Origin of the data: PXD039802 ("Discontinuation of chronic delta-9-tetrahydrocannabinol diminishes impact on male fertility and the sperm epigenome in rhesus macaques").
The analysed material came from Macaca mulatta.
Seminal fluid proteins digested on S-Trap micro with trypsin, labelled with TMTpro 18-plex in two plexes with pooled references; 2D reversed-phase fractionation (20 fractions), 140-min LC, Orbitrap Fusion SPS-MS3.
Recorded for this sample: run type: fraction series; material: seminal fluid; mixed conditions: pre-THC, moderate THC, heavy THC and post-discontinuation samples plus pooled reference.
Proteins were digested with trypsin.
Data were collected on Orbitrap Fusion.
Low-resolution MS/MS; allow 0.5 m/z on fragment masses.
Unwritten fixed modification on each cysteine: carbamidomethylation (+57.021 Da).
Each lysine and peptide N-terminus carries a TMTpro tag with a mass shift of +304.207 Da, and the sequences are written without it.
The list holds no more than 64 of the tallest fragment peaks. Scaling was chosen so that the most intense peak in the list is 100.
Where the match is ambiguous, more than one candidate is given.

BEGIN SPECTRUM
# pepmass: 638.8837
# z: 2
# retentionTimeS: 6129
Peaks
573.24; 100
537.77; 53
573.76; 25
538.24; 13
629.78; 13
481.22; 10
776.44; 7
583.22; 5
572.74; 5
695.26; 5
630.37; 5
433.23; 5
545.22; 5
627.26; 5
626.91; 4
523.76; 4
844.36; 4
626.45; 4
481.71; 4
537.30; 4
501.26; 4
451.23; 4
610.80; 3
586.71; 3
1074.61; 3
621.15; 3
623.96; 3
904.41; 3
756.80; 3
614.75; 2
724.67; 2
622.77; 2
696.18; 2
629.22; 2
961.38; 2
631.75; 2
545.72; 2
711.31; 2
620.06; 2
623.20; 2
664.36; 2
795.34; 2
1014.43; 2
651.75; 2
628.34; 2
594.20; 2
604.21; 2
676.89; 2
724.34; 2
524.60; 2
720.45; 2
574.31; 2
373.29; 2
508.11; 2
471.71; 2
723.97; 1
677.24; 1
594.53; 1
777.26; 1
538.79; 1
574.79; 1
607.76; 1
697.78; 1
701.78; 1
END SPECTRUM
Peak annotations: 501.26 = y5, 844.36 = y8 +PFV, 433.23 = b1 +Q, 776.44 = b4 +PFV, 904.41 = b5 +Q, 961.38 = b6 +G, 1074.61 = b7 +L, 583.22 = y6-NH3, 629.78 = prec-H2O(2+), 777.26 = b4 isotope
Rank 1: QPFVQGLAL
ID confidence: very likely
Modified residues: only the fixed ones | Formula: C54[13C]7H98N12[15N]2O15 | Monoisotopic mass: 1275.7512 Da | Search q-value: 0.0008 | Neutral mass: 1275.753 Da | Residues whose order the peaks leave open: P2-V4, A8-L9